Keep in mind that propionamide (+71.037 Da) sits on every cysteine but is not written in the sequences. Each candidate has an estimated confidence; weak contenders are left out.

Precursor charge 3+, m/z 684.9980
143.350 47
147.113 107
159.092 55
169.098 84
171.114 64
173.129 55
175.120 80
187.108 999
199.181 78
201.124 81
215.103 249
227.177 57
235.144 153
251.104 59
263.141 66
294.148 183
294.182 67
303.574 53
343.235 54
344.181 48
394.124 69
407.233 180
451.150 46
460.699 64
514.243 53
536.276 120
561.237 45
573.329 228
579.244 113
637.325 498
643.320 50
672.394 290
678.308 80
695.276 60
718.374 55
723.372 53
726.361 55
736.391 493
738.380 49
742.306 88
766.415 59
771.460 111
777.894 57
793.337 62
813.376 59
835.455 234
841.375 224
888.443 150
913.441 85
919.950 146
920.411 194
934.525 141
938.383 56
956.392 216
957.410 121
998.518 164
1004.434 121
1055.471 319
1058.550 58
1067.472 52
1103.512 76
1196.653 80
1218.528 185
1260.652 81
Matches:
#1 DVYDDGKYVYVVTELM[Oxidation]K (99%)
Elemental formula: C93H141N19O31S
Theoretical neutral mass: 2051.9762 Da
Precursor mass error: -1.9 ppm
Explained intensity: 69%
Bonds covered: 11 of 16
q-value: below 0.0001
Protein: Ribosomal protein S6 kinase (RPS6KA3, A0A3Q1LHD8)
Position in protein: 495-511
Species: Bos taurus
Measured neutral mass: 2051.972 Da
Residues whose order the peaks leave open: D1-V2, Y3-K7
Ions assigned: 187.108 -> a(2)+, 637.325 -> y(5)+, 736.391 -> y(6)+, 1055.471 -> b(9)+, 672.394 -> y(6)-CH4SO+, 215.103 -> b(2)+, 835.455 -> y(7)+, 573.329 -> y(5)-CH4SO+, 956.392 -> b(8)+, 1218.528 -> b(10)+, 294.148 -> y(2)+, 407.233 -> y(3)+, 998.518 -> y(8)+, 235.144 -> VY-CO internal, 919.950 -> y(15)++, 934.525 -> y(8)-CH4SO+, 536.276 -> y(4)+, 771.460 -> y(7)-CH4SO+, 147.113 -> y(1)+, 1260.652 -> y(10)+, 201.124 -> VT internal, 1196.653 -> y(10)-CH4SO+, 394.124 -> YDD internal, 263.141 -> VY internal, 793.337 -> b(7)+, 938.383 -> b(8)-H2O+, 173.129 -> VT-CO internal, 718.374 -> y(6)-H2O+, 343.235 -> y(3)-CH4SO+, 344.181 -> TEL internal, 451.150 -> YDDG internal

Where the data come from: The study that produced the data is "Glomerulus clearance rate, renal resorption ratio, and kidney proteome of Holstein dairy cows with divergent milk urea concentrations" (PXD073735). The specimen is from Bos taurus. Sample details: strain: German Holstein; material: kidney cortex and medulla; medium: total mixed ration, 15% crude protein. Protease for the digest: trypsin. The spectra were recorded on Q Exactive HF.